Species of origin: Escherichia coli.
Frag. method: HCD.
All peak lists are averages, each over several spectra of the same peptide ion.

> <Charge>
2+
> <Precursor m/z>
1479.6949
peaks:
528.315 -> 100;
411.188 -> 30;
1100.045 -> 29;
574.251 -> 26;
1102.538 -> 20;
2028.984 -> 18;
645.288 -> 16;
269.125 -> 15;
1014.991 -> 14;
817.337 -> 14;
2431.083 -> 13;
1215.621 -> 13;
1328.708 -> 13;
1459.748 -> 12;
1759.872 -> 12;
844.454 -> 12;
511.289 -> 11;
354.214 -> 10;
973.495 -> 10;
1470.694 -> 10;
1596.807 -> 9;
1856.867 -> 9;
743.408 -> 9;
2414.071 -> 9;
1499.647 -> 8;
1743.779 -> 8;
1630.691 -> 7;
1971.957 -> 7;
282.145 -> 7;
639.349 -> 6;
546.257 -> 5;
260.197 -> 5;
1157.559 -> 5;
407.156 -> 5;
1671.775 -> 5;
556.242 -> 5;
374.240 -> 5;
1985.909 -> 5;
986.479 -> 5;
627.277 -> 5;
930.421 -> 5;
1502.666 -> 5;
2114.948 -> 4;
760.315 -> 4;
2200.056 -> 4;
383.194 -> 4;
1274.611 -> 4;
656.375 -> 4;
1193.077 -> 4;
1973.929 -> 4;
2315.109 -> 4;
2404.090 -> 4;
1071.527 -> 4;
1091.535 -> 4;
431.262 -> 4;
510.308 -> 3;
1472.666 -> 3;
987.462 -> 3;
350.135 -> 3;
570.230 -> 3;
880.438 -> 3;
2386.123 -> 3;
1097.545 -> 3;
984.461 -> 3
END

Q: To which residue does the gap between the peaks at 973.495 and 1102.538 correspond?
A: The gap is 129.043, which matches glutamate (E), residue mass 129.043.

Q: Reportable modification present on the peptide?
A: Yes, it bears cyclisation to pyroglutamate on Q1.

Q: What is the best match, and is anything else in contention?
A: Q(pyro)VAEYADGIGPDYHMLIEETSQPGNIK
Estimated confidence: 0.99
Alternatives: none

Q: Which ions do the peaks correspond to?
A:
- 528.315: y5
- 411.188: b4
- 1100.045: y20(2+)
- 574.251: b5
- 1102.538: y10
- 2028.984: y18
- 645.288: b6
- 269.125: PGN internal
- 1014.991: y18(2+)
- 817.337: b8
- 2431.083: b22
- 1215.621: y11
- 1328.708: y12
- 1459.748: y13
- 1759.872: y15
- 844.454: y8
- 511.289: y5-17
- 973.495: y9
- 1470.694: parent-18(2+)
- 1596.807: y14
- 1856.867: b17
- 743.408: y7
- 2414.071: b22-17
- 1499.647: b14
- 1743.779: b16
- 1630.691: b15
- 1971.957: y17
- 282.145: b3
- 639.349: y6-17
- 546.257: a5
- 260.197: y2
- 1157.559: y21(2+)
- 407.156: YADG internal
- 556.242: b5-18
- 374.240: y3
- 1985.909: b18
- 986.479: y17(2+)
- 627.277: b6-18
- 930.421: b9
- 2114.948: b19
- 760.315: b7
- 383.194: a4
- 1274.611: y23(2+)
- 656.375: y6
- 1193.077: y22(2+)
- 1071.527: y19(2+)
- 1091.535: y20-17(2+)
- 431.262: y4
- 350.135: YAD internal
- 880.438: y15(2+)

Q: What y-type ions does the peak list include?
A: y2, y3, y4, y5, y6, y7, y8, y9, y10, y11, y12, y13, y14, y15, y17, y18, y19, y20, y21, y22 and y23.

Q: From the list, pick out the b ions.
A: b3, b4, b5, b6, b7, b8, b9, b14, b15, b16, b17, b18, b19 and b22.

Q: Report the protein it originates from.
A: Glycerophosphodiester phosphodiesterase, periplasmic (glpQ, P09394), residues 269 to 295.

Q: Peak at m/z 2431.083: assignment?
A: Peak m/z 2431.083 -> b22: the first 22 residues (QVAEYADGIGPDYHMLIEETSQ), charge 1+.